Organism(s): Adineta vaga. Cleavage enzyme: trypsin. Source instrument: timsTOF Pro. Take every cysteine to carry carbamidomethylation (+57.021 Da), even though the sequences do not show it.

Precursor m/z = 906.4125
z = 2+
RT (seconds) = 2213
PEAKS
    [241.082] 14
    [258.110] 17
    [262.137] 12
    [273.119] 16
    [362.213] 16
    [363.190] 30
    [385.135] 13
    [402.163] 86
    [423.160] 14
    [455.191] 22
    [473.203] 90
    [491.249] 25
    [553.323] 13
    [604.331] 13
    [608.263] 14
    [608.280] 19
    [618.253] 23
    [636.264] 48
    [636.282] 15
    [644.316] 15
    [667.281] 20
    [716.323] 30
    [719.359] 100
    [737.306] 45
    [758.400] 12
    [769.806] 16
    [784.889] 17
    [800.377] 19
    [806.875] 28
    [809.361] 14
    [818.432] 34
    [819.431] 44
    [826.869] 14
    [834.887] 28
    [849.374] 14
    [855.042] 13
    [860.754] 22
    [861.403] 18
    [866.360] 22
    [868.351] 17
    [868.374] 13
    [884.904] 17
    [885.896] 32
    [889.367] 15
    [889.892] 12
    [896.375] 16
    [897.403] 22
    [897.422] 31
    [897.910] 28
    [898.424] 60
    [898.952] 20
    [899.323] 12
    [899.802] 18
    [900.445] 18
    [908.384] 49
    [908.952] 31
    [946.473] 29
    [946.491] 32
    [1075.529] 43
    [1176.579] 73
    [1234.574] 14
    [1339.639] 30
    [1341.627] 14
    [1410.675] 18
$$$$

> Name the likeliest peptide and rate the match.
#1 GSQEAYTEQVDLQTDK - high

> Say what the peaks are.
| m/z | ion |
|---|---|
| 258.110 | internal QE |
| 262.137 | y2+ |
| 273.119 | b3+ |
| 363.190 | y3+ |
| 385.135 | b4-NH3+ |
| 402.163 | b4+ |
| 455.191 | b5-H2O+ |
| 473.203 | b5+ |
| 491.249 | y4+ |
| 604.331 | y5+ |
| 618.253 | b6-H2O+ |
| 636.264 | b6+ |
| 719.359 | y6+ |
| 737.306 | b7+ |
| 818.432 | y7+ |
| 866.360 | b8+ |
| 897.422 | precursor-H2O++ |
| 897.910 | precursor-NH3++ |
| 946.491 | y8+ |
| 1075.529 | y9+ |
| 1176.579 | y10+ |
| 1339.639 | y11+ |
| 1410.675 | y12+ |

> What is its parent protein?
Coiled-coil domain-containing protein 151 (EDS130_LOCUS13410, A0A814A8K1, Adineta ricciae), residues 46 to 61 (shared; other genes: 1).